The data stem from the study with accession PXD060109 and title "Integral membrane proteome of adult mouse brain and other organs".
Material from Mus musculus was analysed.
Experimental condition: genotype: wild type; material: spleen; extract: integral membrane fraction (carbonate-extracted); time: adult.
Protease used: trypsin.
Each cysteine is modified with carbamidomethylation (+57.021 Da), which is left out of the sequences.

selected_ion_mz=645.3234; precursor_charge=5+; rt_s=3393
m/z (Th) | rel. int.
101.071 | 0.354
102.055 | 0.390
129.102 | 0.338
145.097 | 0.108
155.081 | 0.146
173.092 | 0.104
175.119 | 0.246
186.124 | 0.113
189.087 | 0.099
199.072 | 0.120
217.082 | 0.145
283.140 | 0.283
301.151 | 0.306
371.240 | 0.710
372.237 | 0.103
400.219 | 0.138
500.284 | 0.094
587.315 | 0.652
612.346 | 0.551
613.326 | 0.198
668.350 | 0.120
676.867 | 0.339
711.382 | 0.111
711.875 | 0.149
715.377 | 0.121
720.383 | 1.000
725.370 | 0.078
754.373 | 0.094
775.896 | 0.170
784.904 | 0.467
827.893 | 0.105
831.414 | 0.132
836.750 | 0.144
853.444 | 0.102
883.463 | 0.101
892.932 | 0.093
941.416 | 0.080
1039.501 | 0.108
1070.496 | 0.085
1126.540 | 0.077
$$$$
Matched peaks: 175.119 is y1 +R, 371.240 is y3 +PV, 186.124 is y3 2+, 500.284 is y4 +E, 587.315 is y5 +S, 715.377 is y6 +Q, 883.463 is y8 +PA, 612.346 is y11 2+ +ARL, 676.867 is y12 2+ +E, 720.383 is y13 2+ +S, 784.904 is y14 2+ +E, 173.092 is b2 +AT, 301.151 is b3 +Q, 400.219 is b4 +V, 827.893 is b16 2+, 836.750 is b24 3+, 668.350 is y12-NH3 2+, 711.382 is y13-H2O 2+, 711.875 is y13-NH3 2+, 775.896 is y14-H2O 2+, 155.081 is b2-H2O, 283.140 is b3-H2O, 754.373 is b15-H2O 2+, 145.097 is a2, 189.087 is ES-CO internal, 199.072 is ES-H2O internal, 217.082 is ES internal, 101.071 is Q immonium, 102.055 is E immonium
Peptide call: ATQVGEKPPKDESASEESEARLPAQSEPVR
Estimated probability: 90%
Alternatives: none
Calculated mass: 3221.5800 Da
Share of listed intensity explained: 84%
Bond coverage: 13 of 29
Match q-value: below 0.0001
Source protein: Vasodilator-stimulated phosphoprotein (Vasp, P70460)
Position in protein: 273-302
Species: Mus musculus
Neutral mass: 3221.581 Da